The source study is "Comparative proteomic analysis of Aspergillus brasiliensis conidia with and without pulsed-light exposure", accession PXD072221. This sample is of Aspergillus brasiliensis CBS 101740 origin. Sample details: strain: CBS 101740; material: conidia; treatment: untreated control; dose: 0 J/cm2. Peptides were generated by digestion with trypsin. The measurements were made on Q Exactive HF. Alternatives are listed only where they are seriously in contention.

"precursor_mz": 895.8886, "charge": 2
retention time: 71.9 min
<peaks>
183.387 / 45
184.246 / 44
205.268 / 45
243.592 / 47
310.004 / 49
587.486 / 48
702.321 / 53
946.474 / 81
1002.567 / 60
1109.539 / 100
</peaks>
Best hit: EM[Oxidation]EEFYSDWNGLVR
Confidence in the match: 0.60
Interpreted peaks:
- 946.474: y(8)
- 1109.539: y(9)